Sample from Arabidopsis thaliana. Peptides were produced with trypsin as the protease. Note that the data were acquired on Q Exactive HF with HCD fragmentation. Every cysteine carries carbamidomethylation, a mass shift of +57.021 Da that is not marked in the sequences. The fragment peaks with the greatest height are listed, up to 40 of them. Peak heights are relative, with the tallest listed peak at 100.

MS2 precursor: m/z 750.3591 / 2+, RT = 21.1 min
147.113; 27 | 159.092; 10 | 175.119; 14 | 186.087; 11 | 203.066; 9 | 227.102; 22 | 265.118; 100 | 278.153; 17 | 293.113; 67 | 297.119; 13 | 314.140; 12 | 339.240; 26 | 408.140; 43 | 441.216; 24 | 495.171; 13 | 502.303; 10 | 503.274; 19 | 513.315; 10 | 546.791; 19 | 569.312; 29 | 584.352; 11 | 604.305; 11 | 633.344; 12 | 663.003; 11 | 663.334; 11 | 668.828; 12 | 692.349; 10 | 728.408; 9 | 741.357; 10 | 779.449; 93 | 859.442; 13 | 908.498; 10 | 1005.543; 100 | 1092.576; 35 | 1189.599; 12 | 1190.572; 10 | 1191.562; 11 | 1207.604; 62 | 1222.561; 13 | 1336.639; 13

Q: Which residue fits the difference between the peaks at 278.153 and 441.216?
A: The interval measures 163.063 and matches tyrosine (Y), residue mass 163.063.

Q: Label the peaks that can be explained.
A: 147.113 (y1 +K) | 278.153 (y2 +M) | 441.216 (y3 +Y) | 569.312 (y4 +K) | 779.449 (y6 +PI) | 908.498 (y7 +E) | 1005.543 (y8 +P) | 503.274 (y8^2+) | 1092.576 (y9 +S) | 546.791 (y9^2+) | 1207.604 (y10 +D) | 604.305 (y10^2+) | 1336.639 (y11 +E) | 668.828 (y11^2+) | 293.113 (b2 +YE) | 408.140 (b3 +D) | 495.171 (b4 +S) | 1222.561 (b10) | 1189.599 (y10-18) | 1190.572 (y10-17) | 265.118 (a2) | 741.357 (precursor-18^2+) | 203.066 (DS internal) | 227.102 (PE internal) | 339.240 (PIK internal) | 502.303 (PIKY internal) | 633.344 (PIKYM internal)

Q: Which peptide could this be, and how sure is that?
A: YEDSPEPIKYMK - 99%